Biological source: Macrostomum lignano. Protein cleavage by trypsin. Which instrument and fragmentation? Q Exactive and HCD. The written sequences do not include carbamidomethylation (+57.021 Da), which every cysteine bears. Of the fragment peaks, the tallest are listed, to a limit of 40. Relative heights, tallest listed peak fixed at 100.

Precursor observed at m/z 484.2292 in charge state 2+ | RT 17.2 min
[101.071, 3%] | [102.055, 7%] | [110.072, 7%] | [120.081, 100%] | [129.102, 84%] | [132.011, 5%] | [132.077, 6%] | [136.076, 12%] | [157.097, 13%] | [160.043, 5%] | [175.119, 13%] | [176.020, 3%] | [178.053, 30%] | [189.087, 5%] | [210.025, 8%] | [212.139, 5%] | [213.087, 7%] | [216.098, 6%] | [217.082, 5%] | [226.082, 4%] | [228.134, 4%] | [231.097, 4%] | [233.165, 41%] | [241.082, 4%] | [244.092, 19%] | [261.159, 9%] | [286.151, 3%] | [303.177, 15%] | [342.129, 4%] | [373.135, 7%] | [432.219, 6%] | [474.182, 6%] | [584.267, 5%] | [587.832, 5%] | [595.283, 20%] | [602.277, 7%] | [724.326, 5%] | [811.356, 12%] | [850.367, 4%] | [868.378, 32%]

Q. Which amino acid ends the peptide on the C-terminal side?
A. R = arginine.

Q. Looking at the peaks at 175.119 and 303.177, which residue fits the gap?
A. The spacing of 128.058 matches glutamine (Q), whose residue mass is 128.059.

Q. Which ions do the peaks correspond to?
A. 175.119: y1 +R, 303.177: y2 +Q, 432.219: y3 +E, 595.283: y4 +Y, 724.326: y5 +E, 811.356: y6 +S, 868.378: y7 +G, 157.097: b2 +VG, 286.151: y2-NH3, 850.367: y7-H2O, 129.102: a2, 189.087: internal SE-CO, 217.082: internal SE, 101.071: imm Q, 102.055: imm E, 136.076: imm Y

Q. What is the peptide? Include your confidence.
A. VGSEYEQR
ID confidence: 0.99

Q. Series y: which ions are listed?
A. y1, y2, y3, y4, y5, y6 and y7.

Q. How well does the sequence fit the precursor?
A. Computed m/z 484.2276, giving +3.3 ppm error.

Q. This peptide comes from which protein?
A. VWFD domain-containing protein (BOX15_Mlig008746g5, A0A267G4B8), residues 1793 to 1800; number of other genes with the same peptide: 2.

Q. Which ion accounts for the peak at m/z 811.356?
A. The ion y6 gives the peak at m/z 811.356; it corresponds to the last 6 residues (SEYEQR), charge 1+.